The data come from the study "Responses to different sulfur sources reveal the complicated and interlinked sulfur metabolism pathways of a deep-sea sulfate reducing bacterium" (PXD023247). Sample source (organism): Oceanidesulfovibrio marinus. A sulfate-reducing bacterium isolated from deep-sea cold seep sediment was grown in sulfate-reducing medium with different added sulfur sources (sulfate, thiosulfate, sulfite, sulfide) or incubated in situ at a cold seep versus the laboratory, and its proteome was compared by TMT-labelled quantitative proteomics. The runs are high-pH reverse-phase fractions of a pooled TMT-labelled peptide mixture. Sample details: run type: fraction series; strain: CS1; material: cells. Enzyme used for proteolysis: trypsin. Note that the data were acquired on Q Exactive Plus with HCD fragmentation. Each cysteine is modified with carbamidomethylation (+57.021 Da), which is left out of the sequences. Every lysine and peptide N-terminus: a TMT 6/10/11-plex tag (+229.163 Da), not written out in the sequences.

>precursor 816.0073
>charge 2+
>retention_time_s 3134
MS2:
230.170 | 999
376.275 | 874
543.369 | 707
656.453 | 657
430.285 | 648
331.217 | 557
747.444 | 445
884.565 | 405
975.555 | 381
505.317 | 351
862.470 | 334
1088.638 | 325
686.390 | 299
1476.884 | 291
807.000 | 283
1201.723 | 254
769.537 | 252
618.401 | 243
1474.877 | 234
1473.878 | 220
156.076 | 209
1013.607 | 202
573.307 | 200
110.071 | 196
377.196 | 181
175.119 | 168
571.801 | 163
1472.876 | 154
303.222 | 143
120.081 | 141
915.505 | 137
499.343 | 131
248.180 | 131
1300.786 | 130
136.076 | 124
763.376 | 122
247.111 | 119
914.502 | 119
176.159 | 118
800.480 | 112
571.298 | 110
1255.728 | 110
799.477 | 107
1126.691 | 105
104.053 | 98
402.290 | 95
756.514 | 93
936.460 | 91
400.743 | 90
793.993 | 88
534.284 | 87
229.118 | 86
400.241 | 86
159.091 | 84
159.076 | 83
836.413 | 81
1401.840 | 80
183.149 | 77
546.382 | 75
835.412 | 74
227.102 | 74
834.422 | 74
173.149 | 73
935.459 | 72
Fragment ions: 376.28 y1+ +K, 505.32 y2+ +E, 618.40 y3+ +I, 747.44 y4+ +E, 862.47 y5+ +D, 975.56 y6+ +L, 1088.64 y7+ +L, 1201.72 y8+ +L, 1300.79 y9+ +V, 331.22 b1+ +T, 430.29 b2+ +V, 543.37 b3+ +L, 656.45 b4+ +L, 769.54 b5+ +L, 884.57 b6+ +D, 1013.61 b7+ +E, 1126.69 b8+ +I, 1255.73 b9+ +E, 303.22 a1+, 402.29 a2+, 807.00 precursor-H2O++, 229.12 internal LD, 230.17 tag ion
Leading candidate: TVLLLDEIEK - 0.99
Modifications: only the fixed ones | Formula: C69[13C]8H133N13[15N]2O22 | Matched intensity: 62% | Bonds covered: 9 of 9 | From protein: ATP-dependent Clp protease ATP-binding subunit ClpA (clpA, A0A6P1ZJ79) | Protein positions: 558-567 | Precursor neutral mass: 1630.000 Da | Order not shown by the fragments: none